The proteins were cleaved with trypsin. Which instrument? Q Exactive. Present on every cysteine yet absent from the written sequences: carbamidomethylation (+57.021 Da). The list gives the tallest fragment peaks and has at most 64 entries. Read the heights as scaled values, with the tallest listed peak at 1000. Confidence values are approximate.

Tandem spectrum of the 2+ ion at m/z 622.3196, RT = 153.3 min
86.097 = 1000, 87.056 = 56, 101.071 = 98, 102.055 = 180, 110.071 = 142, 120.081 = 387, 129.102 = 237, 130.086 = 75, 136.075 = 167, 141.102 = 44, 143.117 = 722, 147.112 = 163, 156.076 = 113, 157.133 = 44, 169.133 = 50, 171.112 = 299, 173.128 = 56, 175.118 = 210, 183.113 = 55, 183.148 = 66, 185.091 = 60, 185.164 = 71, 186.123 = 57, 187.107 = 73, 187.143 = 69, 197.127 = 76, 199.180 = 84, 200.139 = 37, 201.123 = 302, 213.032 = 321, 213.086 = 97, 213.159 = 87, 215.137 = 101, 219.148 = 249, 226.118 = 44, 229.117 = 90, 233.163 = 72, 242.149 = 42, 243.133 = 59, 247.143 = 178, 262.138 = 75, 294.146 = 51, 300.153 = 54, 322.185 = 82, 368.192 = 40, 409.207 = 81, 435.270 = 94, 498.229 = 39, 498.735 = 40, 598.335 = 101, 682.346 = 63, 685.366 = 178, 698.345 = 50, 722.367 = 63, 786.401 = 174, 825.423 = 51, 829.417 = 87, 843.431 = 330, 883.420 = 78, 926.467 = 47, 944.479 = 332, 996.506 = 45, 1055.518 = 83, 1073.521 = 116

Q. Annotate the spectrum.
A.
mz,ion
86.10,immonium L/I
102.06,immonium E
120.08,immonium F
136.08,immonium Y
143.12,a(2)
171.11,b(2)
175.12,y(1)
215.14,int LE-28
243.13,int LE
300.15,b(3)
322.19,y(2)
435.27,y(3)
598.34,y(4)
685.37,y(5)
786.40,y(6)
825.42,y(7)-18
843.43,y(7)
926.47,y(8)-18
944.48,y(8)
1055.52,y(9)-18
1073.52,y(9)

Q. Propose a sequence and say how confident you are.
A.
- GLETGTSYLFR (confident)

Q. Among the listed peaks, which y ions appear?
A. y1, y2, y3, y4, y5, y6, y7, y8 and y9.

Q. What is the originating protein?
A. Myomesin-2 isoform X1 (myom2b, A0AC58H3X5), residues 833 to 843.

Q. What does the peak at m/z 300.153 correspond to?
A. Ion b(3) is the peak at m/z 300.153: the first 3 residues (GLE), charge 1+.